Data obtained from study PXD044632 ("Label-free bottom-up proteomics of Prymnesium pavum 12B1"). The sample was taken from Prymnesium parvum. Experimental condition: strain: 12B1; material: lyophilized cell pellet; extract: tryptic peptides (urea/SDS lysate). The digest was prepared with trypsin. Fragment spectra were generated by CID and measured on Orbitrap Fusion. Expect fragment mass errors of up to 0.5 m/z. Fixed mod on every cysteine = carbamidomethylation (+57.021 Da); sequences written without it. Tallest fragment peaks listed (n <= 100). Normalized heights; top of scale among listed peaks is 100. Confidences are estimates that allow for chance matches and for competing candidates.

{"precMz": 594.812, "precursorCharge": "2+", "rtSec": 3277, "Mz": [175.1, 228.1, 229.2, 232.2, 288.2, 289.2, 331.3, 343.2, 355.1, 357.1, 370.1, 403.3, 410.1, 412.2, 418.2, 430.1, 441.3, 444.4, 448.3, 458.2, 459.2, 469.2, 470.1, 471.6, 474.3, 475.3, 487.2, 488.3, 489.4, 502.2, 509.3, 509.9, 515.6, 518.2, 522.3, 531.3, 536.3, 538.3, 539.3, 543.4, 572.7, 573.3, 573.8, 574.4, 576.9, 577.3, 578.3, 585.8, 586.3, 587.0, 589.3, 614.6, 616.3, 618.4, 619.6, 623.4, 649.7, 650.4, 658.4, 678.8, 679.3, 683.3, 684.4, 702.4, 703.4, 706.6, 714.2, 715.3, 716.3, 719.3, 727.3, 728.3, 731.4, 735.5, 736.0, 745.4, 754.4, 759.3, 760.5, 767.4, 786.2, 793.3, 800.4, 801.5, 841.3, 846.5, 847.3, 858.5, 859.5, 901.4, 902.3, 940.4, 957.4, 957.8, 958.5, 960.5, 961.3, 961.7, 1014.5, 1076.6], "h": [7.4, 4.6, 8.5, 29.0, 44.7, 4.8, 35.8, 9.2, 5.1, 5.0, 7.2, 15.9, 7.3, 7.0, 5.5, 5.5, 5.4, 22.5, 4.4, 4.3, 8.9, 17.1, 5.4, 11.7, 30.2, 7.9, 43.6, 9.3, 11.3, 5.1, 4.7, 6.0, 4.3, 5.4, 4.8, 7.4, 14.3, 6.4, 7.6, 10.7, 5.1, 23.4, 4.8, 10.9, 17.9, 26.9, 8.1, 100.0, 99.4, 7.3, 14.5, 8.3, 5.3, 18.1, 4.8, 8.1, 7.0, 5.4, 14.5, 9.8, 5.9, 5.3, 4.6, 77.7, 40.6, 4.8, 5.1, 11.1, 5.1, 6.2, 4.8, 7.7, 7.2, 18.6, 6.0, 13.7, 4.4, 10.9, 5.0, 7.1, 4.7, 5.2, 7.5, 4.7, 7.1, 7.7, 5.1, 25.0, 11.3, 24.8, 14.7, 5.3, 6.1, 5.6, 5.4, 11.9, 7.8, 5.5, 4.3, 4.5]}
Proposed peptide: IDNSTDVLVGR (0.99)
Modifications: none | Calculated monoisotopic mass: 1187.6146 Da | Protein: NACHT domain-containing protein (AB1Y20_011556, A0AB34IIW4) | Protein positions: 55-65 | Residues the ladder does not order: I1-D2
Peak annotations: 175.1 y1, 229.2 b2, 232.2 y2, 331.3 y3, 343.2 b3, 412.2 b4-18, 444.4 y4, 531.3 b5, 543.4 y5, 585.8 precursor-18(2+), 618.4 a6, 658.4 y6, 727.3 b7-18, 728.3 b7-17, 745.4 b7, 759.3 y7, 760.5 y7 isotope, 846.5 y8, 858.5 b8, 859.5 b8 isotope, 957.4 b9, 960.5 y9, 961.3 y9 isotope, 1014.5 b10